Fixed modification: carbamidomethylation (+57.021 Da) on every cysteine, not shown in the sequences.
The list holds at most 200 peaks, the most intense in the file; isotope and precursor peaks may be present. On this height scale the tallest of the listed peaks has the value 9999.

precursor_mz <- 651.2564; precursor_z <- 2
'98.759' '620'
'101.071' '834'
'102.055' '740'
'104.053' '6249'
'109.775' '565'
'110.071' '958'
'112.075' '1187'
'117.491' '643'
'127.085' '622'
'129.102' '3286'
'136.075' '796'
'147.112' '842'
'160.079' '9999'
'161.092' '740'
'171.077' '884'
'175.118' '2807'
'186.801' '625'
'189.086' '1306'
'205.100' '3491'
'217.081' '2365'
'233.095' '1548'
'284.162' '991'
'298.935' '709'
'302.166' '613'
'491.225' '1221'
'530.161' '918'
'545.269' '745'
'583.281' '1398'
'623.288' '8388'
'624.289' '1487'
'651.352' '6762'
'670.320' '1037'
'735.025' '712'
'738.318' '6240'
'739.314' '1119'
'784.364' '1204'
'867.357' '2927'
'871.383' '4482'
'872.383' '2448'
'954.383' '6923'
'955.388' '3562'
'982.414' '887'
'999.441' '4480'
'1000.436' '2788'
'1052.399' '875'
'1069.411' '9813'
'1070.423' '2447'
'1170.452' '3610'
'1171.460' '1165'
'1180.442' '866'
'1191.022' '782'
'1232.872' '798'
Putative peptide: MTDSEDGNNYR
Assignment confidence: near certain, 99%
PTMs: none
Source protein: beta-N-acetylhexosaminidase (MEDL_28857, A0A8S3S1X1)
Position in protein: 504-514
Residues whose order the peaks leave open: G7-Y10
Identified fragments: y1+ +R = 175.118 | y5+ = 623.288 | y6+ +D = 738.318 | y7+ +E = 867.357 | y8+ +S = 954.383 | y9+ +D = 1069.411 | y10+ +T = 1170.452 | b2+ +MT = 233.095 | y9-NH3+ = 1052.399 | a2+ = 205.100 | int TD-CO = 189.086 | int TD = 217.081 | imm(E) = 102.055 | imm(M) = 104.053 | imm(Y) = 136.075 | y5+ M+1 = 624.289 | y8+ M+1 = 955.388 | y9+ M+1 = 1070.423 | y10+ M+1 = 1171.460

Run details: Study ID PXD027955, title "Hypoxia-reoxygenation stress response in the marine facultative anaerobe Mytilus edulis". Biological source: Mytilus edulis. Recorded for this sample: material: digestive gland mitochondria; extract: phosphoprotein enrichment; treatment: hypoxia-reoxygenation (10 min anoxia, 15 min reoxygenation). Peptides were generated by digestion with trypsin. For these measurements the instrument was Q Exactive.